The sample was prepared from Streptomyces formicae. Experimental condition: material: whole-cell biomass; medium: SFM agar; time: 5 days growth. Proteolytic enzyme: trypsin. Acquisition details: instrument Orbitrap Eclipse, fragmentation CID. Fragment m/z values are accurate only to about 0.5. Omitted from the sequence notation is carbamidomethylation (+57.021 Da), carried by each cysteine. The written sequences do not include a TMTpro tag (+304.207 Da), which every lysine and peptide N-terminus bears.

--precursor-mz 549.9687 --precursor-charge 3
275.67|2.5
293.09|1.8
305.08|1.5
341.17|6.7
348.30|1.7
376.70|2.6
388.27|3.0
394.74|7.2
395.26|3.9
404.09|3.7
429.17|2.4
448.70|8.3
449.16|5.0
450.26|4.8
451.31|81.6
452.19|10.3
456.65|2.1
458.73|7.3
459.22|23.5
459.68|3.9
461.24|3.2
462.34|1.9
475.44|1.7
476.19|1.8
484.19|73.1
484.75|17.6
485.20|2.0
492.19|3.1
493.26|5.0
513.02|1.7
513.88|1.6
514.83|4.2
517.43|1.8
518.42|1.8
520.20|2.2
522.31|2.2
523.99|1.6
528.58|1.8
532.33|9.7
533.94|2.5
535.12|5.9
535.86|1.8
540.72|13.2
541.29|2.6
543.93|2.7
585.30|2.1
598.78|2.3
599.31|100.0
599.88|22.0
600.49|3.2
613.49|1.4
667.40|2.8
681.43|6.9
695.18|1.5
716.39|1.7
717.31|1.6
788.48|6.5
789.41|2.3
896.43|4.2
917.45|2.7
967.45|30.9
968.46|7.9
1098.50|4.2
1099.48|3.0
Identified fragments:
451.31 → y1
275.67 → y2++
681.43 → y3
341.17 → y3++
376.70 → y4++
896.43 → b5
448.70 → b5++
967.45 → b6
484.19 → b6++
1098.50 → b7
599.31 → b8++
532.33 → y2-H2O
540.72 → b7-H2O++
452.19 → y1 isotope
968.46 → b6 isotope
1099.48 → b7 isotope
Candidates:
1. AEFDEAMVK - 99%
Calculated mass: 1646.8835 Da
Precursor error: +0.5 ppm
Intensity explained: 65%
Bond coverage: 4 of 8
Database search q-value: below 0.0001